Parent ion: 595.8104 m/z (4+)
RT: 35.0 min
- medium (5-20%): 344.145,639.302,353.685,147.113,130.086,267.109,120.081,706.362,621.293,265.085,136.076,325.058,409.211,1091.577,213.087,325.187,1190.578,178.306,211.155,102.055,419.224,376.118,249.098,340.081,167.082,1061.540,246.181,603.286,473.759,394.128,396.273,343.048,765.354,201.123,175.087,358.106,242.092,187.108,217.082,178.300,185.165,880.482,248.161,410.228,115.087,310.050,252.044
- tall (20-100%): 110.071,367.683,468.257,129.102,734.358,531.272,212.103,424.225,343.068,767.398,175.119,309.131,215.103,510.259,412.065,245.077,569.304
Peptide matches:
#1 RVPDEHIVDEVPNIKETM(+31.99)VK | 0.90
PTMs: dioxidation on M18
Calculated monoisotopic mass: 2379.2104 Da
Matched intensity: 73%
Cleavages seen: 14 of 19
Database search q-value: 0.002
Neutral mass: 2379.212 Da
Stretches of unproven order: R1-D4, E5-H6, P12-N13
Annotation: E immonium 102.055, H immonium 110.071, b2-NH3^2 120.081, y1-H2O 129.102, y1-NH3 130.086, y1 147.113, int. VD-CO 187.108, int. PN 212.103, int. PD 213.087, int. VD 215.103, int. DE-CO 217.082, int. DE 245.077, y2 246.181, int. EH-H2O 249.098, int. TM(+31.99) 265.085, int. EH 267.109, int. PNI 325.187, int. VDE 344.145, b6^2 367.683, int. ETM(+31.99)-H2O 376.118, int. ETM(+31.99) 394.128, y3 409.211, b7^2 424.225, b4 468.257, b8^2 473.759, y4 510.259, b9^2 531.272, y5-H2O 621.293, y5 639.302, a6 706.362, b6 734.358, y6 767.398, y7 880.482, b9 1061.540, y9 1091.577, b10 1190.578

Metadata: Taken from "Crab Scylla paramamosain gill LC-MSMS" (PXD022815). Sample from Scylla paramamosain. For digestion, trypsin was used. Spectra were acquired by HCD fragmentation; the instrument was Orbitrap Fusion Lumos.